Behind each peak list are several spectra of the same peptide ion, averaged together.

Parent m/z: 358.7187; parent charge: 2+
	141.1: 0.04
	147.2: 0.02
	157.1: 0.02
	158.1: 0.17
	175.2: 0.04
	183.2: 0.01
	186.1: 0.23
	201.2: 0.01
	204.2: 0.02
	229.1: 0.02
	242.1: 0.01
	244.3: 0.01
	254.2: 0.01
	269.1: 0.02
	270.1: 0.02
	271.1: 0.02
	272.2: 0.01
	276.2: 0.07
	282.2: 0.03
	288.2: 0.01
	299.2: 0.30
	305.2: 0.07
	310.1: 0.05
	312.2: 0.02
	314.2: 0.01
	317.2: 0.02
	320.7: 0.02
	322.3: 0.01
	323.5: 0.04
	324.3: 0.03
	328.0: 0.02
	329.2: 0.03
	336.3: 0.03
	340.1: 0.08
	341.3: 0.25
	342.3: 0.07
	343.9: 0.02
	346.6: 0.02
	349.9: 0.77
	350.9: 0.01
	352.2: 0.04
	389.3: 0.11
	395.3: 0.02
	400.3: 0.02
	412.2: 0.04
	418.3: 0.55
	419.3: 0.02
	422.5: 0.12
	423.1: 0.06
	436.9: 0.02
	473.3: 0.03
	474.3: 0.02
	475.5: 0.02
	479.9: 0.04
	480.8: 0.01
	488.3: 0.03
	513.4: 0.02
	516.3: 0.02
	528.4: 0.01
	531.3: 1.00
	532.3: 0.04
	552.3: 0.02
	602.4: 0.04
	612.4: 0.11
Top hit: NAILTGK - confident, 99%
Modifications: none; Calculated monoisotopic mass: 715.4228 Da; Intensity explained: 65%; Protein: Glyceraldehyde-3-phosphate dehydrogenase 2 (gpd3, O43026)
Fragment ions:
| m/z | ion |
|---|---|
| 147.2 | y1 |
| 305.2 | y3 |
| 418.3 | y4 |
| 531.3 | y5 |
| 602.4 | y6 |
| 186.1 | b2 |
| 299.2 | b3 |
| 412.2 | b4 |
| 282.2 | b3-NH3 |
| 552.3 | b6-H2O |
| 158.1 | a2 |
| 349.9 | p-H2O 2+ |
| 419.3 | y4 13C |
| 532.3 | y5 13C |

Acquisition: The sample originates from Schizosaccharomyces pombe. Tandem mass spectra were obtained by CID. Expect fragment mass errors of up to 0.5 m/z.